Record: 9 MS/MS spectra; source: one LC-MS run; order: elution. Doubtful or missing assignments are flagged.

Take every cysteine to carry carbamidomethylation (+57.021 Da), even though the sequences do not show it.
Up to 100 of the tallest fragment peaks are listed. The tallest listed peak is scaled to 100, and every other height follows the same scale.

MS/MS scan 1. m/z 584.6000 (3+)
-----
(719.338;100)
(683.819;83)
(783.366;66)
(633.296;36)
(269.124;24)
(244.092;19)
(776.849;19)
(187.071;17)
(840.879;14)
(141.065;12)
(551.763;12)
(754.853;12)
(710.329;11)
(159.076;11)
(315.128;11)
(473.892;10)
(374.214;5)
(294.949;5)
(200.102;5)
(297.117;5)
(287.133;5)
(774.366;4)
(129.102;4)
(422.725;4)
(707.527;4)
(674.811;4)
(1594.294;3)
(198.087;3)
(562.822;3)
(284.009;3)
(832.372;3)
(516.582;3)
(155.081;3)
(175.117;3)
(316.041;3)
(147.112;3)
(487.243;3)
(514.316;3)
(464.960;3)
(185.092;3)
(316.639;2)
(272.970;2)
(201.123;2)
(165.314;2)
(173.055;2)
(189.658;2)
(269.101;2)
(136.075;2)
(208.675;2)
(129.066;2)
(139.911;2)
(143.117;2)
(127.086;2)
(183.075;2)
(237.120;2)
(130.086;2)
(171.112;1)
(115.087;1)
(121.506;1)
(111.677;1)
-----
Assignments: 175.117 -> y1, 374.214 -> y3, 422.725 -> y7^2, 487.243 -> y8^2, 551.763 -> y9^2, 633.296 -> y10^2, 683.819 -> y11^2, 719.338 -> y12^2, 754.853 -> y13^2, 783.366 -> y14^2, 840.879 -> y15^2, 187.071 -> b2, 244.092 -> b3, 315.128 -> b4, 674.811 -> y11-H2O^2, 710.329 -> y12-H2O^2, 774.366 -> y14-H2O^2, 832.372 -> y15-NH3^2, 297.117 -> b4-H2O, 159.076 -> a2, 287.133 -> a4, 129.066 -> int GA, 173.055 -> int DG, 200.102 -> int AQ, 136.075 -> imm Y
Ranked matches:
#1 ADGAATYEENRAEAQR 0.99
PTMs: none; Chemical formula: C70H110N24O29; Theoretical neutral mass: 1750.7871 Da; Mass error: -5.1 ppm; Explained intensity: 76%; Residues the ladder does not order: N10-E13, A14-Q15

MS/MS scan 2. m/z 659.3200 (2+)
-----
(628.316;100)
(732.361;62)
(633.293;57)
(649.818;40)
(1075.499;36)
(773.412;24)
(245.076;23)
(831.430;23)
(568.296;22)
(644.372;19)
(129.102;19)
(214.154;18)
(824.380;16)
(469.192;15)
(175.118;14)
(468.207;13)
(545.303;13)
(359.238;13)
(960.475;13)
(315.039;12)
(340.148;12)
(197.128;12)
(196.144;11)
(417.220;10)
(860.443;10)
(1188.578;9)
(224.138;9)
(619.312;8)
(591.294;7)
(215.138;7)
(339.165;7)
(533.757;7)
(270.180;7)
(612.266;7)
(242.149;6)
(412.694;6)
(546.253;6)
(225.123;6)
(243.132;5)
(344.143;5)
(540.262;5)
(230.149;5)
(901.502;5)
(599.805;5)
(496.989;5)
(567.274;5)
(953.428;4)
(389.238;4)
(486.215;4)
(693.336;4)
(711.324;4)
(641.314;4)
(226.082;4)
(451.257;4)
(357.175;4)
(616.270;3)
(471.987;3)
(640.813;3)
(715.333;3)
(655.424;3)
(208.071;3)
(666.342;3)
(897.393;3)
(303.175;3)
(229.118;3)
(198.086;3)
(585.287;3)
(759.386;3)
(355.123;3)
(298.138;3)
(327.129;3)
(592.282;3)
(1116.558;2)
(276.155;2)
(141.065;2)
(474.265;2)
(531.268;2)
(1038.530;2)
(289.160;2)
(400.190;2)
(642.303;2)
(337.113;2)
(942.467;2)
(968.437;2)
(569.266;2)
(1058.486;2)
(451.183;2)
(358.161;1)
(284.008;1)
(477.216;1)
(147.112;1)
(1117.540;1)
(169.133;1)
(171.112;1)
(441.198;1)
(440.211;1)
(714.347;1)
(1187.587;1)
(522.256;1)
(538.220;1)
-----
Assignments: 175.118 -> y1, 303.175 -> y2, 417.220 -> y3, 633.293 -> y5, 732.361 -> y6, 831.430 -> y7, 960.475 -> y8, 1075.499 -> y9, 1188.578 -> y10, 242.149 -> b2, 357.175 -> b3, 486.215 -> b4, 585.287 -> b5, 400.190 -> y3-NH3, 616.270 -> y5-NH3, 714.347 -> y6-H2O, 715.333 -> y6-NH3, 942.467 -> y8-H2O, 224.138 -> b2-H2O, 225.123 -> b2-NH3, 339.165 -> b3-H2O, 340.148 -> b3-NH3, 468.207 -> b4-H2O, 469.192 -> b4-NH3, 567.274 -> b5-H2O, 666.342 -> b6-H2O, 214.154 -> a2, 649.818 -> parent-H2O^2, 229.118 -> int LD, 245.076 -> int DE, 344.143 -> int DEV, 358.161 -> int LDE
Ranked matches:
#1 QLDEVVSENQR with an M+1 precursor 0.90
PTMs: none; Chemical formula: C53H89N17O22; Theoretical neutral mass: 1315.6368 Da; Explained intensity: 48%; Residues the ladder does not order: S7-E8

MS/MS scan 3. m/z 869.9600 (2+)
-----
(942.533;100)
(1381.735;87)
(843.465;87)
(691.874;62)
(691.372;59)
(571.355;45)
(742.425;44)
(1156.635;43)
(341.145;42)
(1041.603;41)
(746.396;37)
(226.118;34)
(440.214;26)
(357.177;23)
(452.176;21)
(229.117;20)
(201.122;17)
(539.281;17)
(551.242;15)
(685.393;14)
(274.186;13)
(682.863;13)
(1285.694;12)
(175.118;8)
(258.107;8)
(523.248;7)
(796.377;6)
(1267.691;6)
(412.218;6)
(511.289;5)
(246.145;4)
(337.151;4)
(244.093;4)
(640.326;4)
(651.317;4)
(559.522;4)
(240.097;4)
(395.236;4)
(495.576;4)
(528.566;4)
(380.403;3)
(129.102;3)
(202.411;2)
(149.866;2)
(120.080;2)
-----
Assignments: 175.118 -> y1, 274.186 -> y2, 571.355 -> y5, 685.393 -> y6, 742.425 -> y7, 843.465 -> y8, 942.533 -> y9, 1041.603 -> y10, 1156.635 -> y11, 1381.735 -> y13, 691.372 -> y13^2, 229.117 -> b2, 357.177 -> b3, 796.377 -> b7, 682.863 -> y13-NH3^2, 746.396 -> y14-H2O^2, 201.122 -> a2, 226.118 -> int QP, 240.097 -> int EQ-H2O, 244.093 -> int QD, 258.107 -> int EQ, 341.145 -> int PQD, 412.218 -> int NPTV, 440.214 -> int PQDV, 539.281 -> int PQDVV, 640.326 -> int PQDVVT, 691.874 -> y13^2 13C
Ranked matches:
#1 VEQPQDVVTGNPTVVR with an M+1 precursor 0.90
PTMs: none; Chemical formula: C74H124N22O26; Theoretical neutral mass: 1736.9057 Da; Explained intensity: 89%; Residues the ladder does not order: V1-E2, P4-Q5, P12-V14

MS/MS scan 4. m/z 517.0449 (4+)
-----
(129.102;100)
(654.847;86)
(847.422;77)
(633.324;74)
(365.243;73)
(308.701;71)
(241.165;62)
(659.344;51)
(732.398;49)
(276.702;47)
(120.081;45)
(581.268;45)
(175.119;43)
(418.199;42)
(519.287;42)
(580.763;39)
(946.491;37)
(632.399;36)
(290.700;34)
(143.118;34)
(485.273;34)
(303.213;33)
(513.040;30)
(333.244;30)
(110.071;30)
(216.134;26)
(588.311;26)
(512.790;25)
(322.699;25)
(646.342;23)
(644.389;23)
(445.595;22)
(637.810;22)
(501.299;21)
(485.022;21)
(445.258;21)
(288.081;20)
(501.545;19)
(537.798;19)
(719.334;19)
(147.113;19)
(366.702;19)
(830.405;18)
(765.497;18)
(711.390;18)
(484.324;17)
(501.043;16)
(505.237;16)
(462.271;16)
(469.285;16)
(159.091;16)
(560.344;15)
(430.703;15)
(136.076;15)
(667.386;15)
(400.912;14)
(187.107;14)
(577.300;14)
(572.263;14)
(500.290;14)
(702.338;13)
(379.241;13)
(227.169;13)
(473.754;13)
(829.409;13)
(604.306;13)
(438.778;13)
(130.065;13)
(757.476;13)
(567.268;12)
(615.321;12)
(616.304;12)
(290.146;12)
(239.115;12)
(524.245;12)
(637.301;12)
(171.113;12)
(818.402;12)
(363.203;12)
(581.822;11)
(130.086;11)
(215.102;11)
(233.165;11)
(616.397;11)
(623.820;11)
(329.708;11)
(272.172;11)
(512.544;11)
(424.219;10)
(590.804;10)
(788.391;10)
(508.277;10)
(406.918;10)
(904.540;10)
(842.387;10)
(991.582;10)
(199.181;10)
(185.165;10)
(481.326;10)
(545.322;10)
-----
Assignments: 147.113 -> y1, 303.213 -> y2, 519.287 -> y4, 633.324 -> y5, 732.398 -> y6, 366.702 -> y6^2, 847.422 -> y7, 424.219 -> y7^2, 946.491 -> y8, 473.754 -> y8^2, 537.798 -> y9^2, 654.847 -> y11^2, 711.390 -> y12^2, 545.322 -> b4, 644.389 -> b5, 322.699 -> b5^2, 757.476 -> b6, 379.241 -> b6^2, 904.540 -> b7, 991.582 -> b8, 560.344 -> b9^2, 406.918 -> b10^3, 667.386 -> b11^2, 445.258 -> b11^3, 129.102 -> y1-H2O, 130.086 -> y1-NH3, 615.321 -> y5-H2O, 616.304 -> y5-NH3, 829.409 -> y7-H2O, 830.405 -> y7-NH3, 646.342 -> y11-NH3^2, 481.326 -> b4-CH4SO, 616.397 -> a5, 501.043 -> parent-CH4SO^4, 512.544 -> parent-H2O^4, 512.790 -> parent-NH3^4, 363.203 -> int FSK, 462.271 -> int FSKV, 120.081 -> imm F, 445.595 -> b11^3 13C, 501.299 -> parent-CH4SO^4 13C, 501.545 -> parent-CH4SO^4 13C2, 513.040 -> parent-NH3^4 13C
Ranked matches:
#1 RKLM[Oxidation]VIFSKVDVNTDRK 0.99
PTMs: oxidation on M4; Chemical formula: C90H157N27O26S; Theoretical neutral mass: 2064.1514 Da; Mass error: -0.4 ppm; Explained intensity: 46%; Residues the ladder does not order: R1-M4, T14-D15

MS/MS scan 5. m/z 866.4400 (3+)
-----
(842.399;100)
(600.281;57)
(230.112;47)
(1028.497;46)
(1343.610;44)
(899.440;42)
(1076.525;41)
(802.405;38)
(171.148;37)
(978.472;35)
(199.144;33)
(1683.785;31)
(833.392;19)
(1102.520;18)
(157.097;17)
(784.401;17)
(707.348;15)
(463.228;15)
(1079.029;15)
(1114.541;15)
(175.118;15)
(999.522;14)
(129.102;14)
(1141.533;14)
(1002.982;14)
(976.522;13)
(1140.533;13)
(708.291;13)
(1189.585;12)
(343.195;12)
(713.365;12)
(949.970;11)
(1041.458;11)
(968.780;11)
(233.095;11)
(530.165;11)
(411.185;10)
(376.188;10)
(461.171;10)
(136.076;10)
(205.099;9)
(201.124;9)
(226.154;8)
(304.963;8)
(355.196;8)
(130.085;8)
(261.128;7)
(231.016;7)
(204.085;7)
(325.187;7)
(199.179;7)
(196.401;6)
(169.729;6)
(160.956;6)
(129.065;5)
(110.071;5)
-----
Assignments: 175.118 -> y1, 376.188 -> y3, 463.228 -> y4, 600.281 -> y5, 713.365 -> y6, 784.401 -> y7, 1343.610 -> y12, 1683.785 -> y16, 842.399 -> y16^2, 1028.497 -> y20^2, 199.144 -> b2, 833.392 -> y16-H2O^2, 1076.525 -> y21-NH3^2, 171.148 -> a2, 129.102 -> int GV-CO, 157.097 -> int GV, 201.124 -> int VT, 230.112 -> int TQ, 325.187 -> int TQL-H2O, 343.195 -> int TQL, 355.196 -> int LPSG, 110.071 -> imm H
Ranked matches:
#1 VVTQLTGTLPSGVTEDDVAIHSNSR with an M+1 precursor 0.60
#2 VVTQ[Deamidated]LTGTLPSGVTEDDVAIHSNSR 0.30
A deamidated peptide is hard to tell from a heavier isotope of the unmodified one.

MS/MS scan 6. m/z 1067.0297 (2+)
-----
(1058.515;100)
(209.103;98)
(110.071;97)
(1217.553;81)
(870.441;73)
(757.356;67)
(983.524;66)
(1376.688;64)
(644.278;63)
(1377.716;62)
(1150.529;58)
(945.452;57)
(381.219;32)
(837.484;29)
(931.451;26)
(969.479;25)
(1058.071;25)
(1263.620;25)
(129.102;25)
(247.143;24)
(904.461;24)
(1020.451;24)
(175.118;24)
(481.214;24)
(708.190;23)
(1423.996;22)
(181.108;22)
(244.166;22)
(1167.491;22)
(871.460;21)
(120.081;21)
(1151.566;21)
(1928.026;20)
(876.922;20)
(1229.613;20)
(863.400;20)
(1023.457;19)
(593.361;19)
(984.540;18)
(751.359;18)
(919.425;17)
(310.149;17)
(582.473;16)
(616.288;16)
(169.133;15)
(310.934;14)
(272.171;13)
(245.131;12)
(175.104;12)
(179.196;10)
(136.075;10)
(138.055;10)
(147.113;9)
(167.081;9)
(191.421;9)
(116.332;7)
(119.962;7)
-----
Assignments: 147.113 -> y1, 244.166 -> y2, 381.219 -> y3, 904.461 -> y8, 1150.529 -> y10, 1263.620 -> y11, 1376.688 -> y12, 209.103 -> b2, 310.149 -> b3, 481.214 -> b5, 644.278 -> b6, 757.356 -> b7, 870.441 -> b8, 983.524 -> b9, 1229.613 -> b11, 876.922 -> b16^2, 945.452 -> b17^2, 129.102 -> y1-H2O, 181.108 -> a2, 1058.515 -> parent-NH3^2, 245.131 -> int IM, 110.071 -> imm H, 136.075 -> imm Y
Ranked matches:
#1 HATGNYIIIMDADLSHHPK 0.99
PTMs: none; Chemical formula: C94H145N27O28S; Theoretical neutral mass: 2132.0473 Da; Mass error: -1.2 ppm; Explained intensity: 58%; Residues the ladder does not order: H1-A2, G4-N5, M10-D11, A12-H16

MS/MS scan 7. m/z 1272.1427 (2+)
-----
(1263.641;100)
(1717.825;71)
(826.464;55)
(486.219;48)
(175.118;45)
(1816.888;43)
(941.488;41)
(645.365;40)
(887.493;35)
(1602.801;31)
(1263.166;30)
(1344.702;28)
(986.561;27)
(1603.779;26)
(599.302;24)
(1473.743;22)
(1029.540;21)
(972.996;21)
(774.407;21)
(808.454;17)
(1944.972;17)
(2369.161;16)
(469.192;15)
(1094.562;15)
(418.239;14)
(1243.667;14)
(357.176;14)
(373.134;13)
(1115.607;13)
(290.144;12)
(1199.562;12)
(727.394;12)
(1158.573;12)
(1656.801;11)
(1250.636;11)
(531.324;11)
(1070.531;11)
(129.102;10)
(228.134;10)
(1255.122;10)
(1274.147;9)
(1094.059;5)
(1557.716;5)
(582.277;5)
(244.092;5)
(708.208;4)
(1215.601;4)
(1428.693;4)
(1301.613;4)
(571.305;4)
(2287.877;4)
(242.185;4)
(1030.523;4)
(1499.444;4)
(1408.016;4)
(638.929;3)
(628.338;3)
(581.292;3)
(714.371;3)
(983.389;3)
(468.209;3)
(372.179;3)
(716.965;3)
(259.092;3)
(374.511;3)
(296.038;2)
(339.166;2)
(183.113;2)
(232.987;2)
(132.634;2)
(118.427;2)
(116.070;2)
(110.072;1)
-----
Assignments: 175.118 -> y1, 290.144 -> y2, 418.239 -> y3, 531.324 -> y4, 645.365 -> y5, 774.407 -> y6, 887.493 -> y7, 986.561 -> y8, 1115.607 -> y9, 1243.667 -> y10, 1344.702 -> y11, 1473.743 -> y12, 1602.801 -> y13, 1717.825 -> y14, 1816.888 -> y15, 1944.972 -> y16, 972.996 -> y16^2, 1029.540 -> y17^2, 1094.059 -> y18^2, 1158.573 -> y19^2, 1215.601 -> y20^2, 228.134 -> b2, 357.176 -> b3, 486.219 -> b4, 599.302 -> b5, 727.394 -> b6, 826.464 -> b7, 941.488 -> b8, 1070.531 -> b9, 1199.562 -> b10, 1428.693 -> b12, 1557.716 -> b13, 1656.801 -> b14, 2369.161 -> b20, 628.338 -> y5-NH3, 339.166 -> b3-H2O, 468.209 -> b4-H2O, 469.192 -> b4-NH3, 581.292 -> b5-H2O, 582.277 -> b5-NH3, 808.454 -> b7-H2O, 571.305 -> a5, 1263.641 -> parent-NH3^2, 242.185 -> int LK, 244.092 -> int NE, 259.092 -> int EE, 372.179 -> int EEL, 373.134 -> int NEE
Ranked matches:
#1 LNEELKVDEETQEVLENLKDR 0.99
PTMs: none; Chemical formula: C107H179N29O42; Theoretical neutral mass: 2542.2762 Da; Mass error: -2.1 ppm; Explained intensity: 85%; Residues the ladder does not order: none

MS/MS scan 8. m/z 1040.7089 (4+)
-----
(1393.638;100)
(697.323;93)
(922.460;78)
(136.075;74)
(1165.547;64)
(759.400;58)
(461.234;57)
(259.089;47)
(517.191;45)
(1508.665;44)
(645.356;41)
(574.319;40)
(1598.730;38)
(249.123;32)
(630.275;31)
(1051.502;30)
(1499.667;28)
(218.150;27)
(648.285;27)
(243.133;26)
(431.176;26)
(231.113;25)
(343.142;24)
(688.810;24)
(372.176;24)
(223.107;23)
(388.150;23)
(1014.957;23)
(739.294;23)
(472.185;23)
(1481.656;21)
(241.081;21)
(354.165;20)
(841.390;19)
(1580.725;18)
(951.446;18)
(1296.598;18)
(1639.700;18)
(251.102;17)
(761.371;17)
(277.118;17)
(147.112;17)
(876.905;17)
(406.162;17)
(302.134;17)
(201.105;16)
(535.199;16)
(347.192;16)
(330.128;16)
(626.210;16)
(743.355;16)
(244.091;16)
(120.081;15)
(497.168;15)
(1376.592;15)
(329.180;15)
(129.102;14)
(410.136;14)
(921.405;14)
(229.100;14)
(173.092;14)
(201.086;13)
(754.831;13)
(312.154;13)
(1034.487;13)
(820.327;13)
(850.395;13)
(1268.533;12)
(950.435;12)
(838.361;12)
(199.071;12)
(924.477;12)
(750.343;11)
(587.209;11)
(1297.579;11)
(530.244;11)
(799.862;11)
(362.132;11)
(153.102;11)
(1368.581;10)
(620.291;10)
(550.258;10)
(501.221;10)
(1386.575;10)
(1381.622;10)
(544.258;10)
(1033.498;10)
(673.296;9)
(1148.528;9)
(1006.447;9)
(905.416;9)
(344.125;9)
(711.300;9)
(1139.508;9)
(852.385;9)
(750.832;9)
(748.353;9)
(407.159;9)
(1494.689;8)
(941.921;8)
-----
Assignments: 147.112 -> y1, 218.150 -> y2, 347.192 -> y3, 461.234 -> y4, 574.319 -> y5, 645.356 -> y6, 759.400 -> y7, 922.460 -> y8, 1051.502 -> y9, 1165.547 -> y10, 1296.598 -> y11, 1393.638 -> y12, 697.323 -> y12^2, 1508.665 -> y13, 754.831 -> y13^2, 1639.700 -> y14, 277.118 -> b2, 406.162 -> b3, 535.199 -> b4, 648.285 -> b5, 761.371 -> b6, 1386.575 -> b12, 1499.667 -> b13, 750.343 -> b13^2, 1598.730 -> b14, 799.862 -> b14^2, 850.395 -> b15^2, 950.435 -> b17^2, 1014.957 -> b18^2, 129.102 -> y1-H2O, 329.180 -> y3-H2O, 1033.498 -> y9-H2O, 1034.487 -> y9-NH3, 1148.528 -> y10-NH3, 688.810 -> y12-NH3^2, 388.150 -> b3-H2O, 517.191 -> b4-H2O, 630.275 -> b5-H2O, 743.355 -> b6-H2O, 1368.581 -> b12-H2O, 1481.656 -> b13-H2O, 1580.725 -> b14-H2O, 841.390 -> b15-H2O^2, 876.905 -> b16-H2O^2, 941.921 -> b17-NH3^2, 1006.447 -> b18-NH3^2, 249.123 -> a2, 620.291 -> a5, 173.092 -> int TA, 201.086 -> int AE, 201.105 -> int PM-CO, 223.107 -> int SY-CO, 229.100 -> int PM, 243.133 -> int EL, 244.091 -> int NE, 251.102 -> int SY, 302.134 -> int TAE, 330.128 -> int AEE, 343.142 -> int PMN, 344.125 -> int MDP, 354.165 -> int EEL-H2O, 372.176 -> int EEL, 407.159 -> int NEY, 410.136 -> int YMD, 431.176 -> int TAEE, 472.185 -> int PMNE, 497.168 -> int SYMD, 501.221 -> int EELE, 120.081 -> imm F, 136.075 -> imm Y
Ranked matches:
#1 EFEELIDSNHDGIVTAEELESYMDPMNEYNALNEAK 0.99
PTMs: none; Chemical formula: C178H267N43O68S2; Theoretical neutral mass: 4158.8198 Da; Mass error: -3.2 ppm; Explained intensity: 81%; Residues the ladder does not order: E1-F2, D7-G12, A16-E17, L19-Y22

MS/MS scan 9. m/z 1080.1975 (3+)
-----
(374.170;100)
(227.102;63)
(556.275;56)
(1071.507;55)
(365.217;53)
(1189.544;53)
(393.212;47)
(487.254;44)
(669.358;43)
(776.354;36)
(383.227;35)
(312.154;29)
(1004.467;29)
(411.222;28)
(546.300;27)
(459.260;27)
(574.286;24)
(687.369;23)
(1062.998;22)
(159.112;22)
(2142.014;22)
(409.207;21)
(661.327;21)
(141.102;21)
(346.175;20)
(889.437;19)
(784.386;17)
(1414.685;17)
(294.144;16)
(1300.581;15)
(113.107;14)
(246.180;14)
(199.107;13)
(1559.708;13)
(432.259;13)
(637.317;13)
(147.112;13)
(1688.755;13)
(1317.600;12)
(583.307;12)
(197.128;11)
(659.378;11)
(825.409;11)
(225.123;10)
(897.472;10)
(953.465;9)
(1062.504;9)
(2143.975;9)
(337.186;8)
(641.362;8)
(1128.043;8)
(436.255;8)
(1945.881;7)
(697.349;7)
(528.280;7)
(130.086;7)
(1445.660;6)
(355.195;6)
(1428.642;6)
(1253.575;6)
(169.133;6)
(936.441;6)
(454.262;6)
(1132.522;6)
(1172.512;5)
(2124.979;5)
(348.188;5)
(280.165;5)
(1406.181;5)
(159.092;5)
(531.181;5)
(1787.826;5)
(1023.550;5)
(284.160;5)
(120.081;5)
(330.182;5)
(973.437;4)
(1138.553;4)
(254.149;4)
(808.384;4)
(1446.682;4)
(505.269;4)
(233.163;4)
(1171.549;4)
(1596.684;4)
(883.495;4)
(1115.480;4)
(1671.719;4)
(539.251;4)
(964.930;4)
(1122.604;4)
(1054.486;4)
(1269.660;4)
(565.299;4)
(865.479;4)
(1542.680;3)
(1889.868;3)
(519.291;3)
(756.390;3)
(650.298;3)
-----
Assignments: 147.112 -> y1, 246.180 -> y2, 432.259 -> y3, 546.300 -> y4, 661.327 -> y5, 776.354 -> y6, 889.437 -> y7, 1004.467 -> y8, 1132.522 -> y9, 1189.544 -> y10, 1317.600 -> y11, 1445.660 -> y12, 1559.708 -> y13, 1688.755 -> y14, 1787.826 -> y15, 1945.881 -> y17, 973.437 -> y17^2, 2142.014 -> y19, 1071.507 -> y19^2, 1128.043 -> y20^2, 1414.685 -> y25^2, 225.123 -> b2, 312.154 -> b3, 411.222 -> b4, 637.317 -> b6, 784.386 -> b7, 897.472 -> b8, 130.086 -> y1-NH3, 1172.512 -> y10-NH3, 1300.581 -> y11-NH3, 650.298 -> y11-H2O^2, 1428.642 -> y12-NH3, 1542.680 -> y13-NH3, 1671.719 -> y14-NH3, 964.930 -> y17-NH3^2, 2124.979 -> y19-NH3, 1062.504 -> y19-H2O^2, 1062.998 -> y19-NH3^2, 1406.181 -> y25-NH3^2, 294.144 -> b3-H2O, 393.212 -> b4-H2O, 197.128 -> a2, 284.160 -> a3, 383.227 -> a4, 756.390 -> a7, 199.107 -> int PE-CO, 227.102 -> int PE, 254.149 -> int PVG, 330.182 -> int FIS-H2O, 348.188 -> int FIS, 355.195 -> int PVGT, 374.170 -> int PEF, 454.262 -> int PVGTV, 487.254 -> int PEFI, 531.181 -> int DDNW, 574.286 -> int PEFIS, 583.307 -> int PVGTVE, 687.369 -> int PEFISL, 120.081 -> imm F, 159.092 -> imm W
Ranked matches:
#1 [Gln->pyro-Glu]-QLSVPEFISLPVGTVENQQGQDIDDNWVK 0.99
PTMs: cyclisation to pyroglutamate on the N-terminus; Chemical formula: C144H220N36O49; Theoretical neutral mass: 3237.5830 Da; Mass error: -3.8 ppm; Explained intensity: 70%; Residues the ladder does not order: Q1-L2, P5-E6, P11-V12, G13-T14

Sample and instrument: Species: Homo sapiens. The proteins had been digested by trypsin. Fragmentation used: HCD.